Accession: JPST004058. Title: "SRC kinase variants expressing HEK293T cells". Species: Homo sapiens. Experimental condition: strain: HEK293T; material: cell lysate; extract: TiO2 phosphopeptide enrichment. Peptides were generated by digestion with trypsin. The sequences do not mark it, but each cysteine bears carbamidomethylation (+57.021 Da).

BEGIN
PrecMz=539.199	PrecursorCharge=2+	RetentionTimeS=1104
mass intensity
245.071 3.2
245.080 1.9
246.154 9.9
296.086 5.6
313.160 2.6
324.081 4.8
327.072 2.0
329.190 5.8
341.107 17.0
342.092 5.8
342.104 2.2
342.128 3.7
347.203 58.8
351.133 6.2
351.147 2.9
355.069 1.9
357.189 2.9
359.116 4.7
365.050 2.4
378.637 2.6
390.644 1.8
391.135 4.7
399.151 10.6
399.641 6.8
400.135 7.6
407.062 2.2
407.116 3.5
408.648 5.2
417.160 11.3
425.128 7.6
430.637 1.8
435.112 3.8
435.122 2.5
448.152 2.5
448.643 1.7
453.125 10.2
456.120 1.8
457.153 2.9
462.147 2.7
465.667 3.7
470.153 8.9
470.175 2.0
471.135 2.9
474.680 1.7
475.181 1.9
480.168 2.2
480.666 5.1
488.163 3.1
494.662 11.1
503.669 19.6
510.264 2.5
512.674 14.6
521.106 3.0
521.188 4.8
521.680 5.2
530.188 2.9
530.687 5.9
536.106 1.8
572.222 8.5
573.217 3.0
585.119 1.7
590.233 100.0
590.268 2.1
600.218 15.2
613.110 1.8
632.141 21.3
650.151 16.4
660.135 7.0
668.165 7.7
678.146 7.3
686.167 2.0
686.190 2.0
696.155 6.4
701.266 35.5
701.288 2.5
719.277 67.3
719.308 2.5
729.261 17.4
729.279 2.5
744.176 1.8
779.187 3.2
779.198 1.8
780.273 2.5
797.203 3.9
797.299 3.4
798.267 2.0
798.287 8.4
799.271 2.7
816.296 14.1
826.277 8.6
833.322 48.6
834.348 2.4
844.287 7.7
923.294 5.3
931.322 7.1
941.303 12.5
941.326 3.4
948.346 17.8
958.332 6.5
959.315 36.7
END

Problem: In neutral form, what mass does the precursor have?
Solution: First m/z − 1.00728, then × 2: 1076.383 Da.

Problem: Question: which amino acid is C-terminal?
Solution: Arginine, symbol R.

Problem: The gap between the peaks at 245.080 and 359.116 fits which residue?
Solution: The gap amounts to 114.036; the matching residue is asparagine (N) at residue mass 114.043.

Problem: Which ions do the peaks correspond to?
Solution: 246.154 y2 +AR | 347.203 y3 +T | 590.233 y4 +Y(ph) | 719.277 y5 +E | 833.322 y6 +N | 417.160 y6++ | 948.346 y7 +D | 474.680 y7++ | 245.080 b2 +ED | 359.116 b3 +N | 488.163 b4 +E | 329.190 y3-H2O | 572.222 y4-H2O | 573.217 y4-NH3 | 701.266 y5-H2O | 351.133 y5-H2O++ | 816.296 y6-NH3 | 408.648 y6-NH3++ | 931.322 y7-NH3 | 465.667 y7-H2O++ | 341.107 b3-H2O | 342.092 b3-NH3 | 470.153 b4-H2O | 471.135 b4-NH3 | 530.188 precursor-H2O++ | 530.687 precursor-NH3++ | 475.181 y7++ M+1

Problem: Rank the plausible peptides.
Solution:
1. EDNEY(ph)TAR [0.99]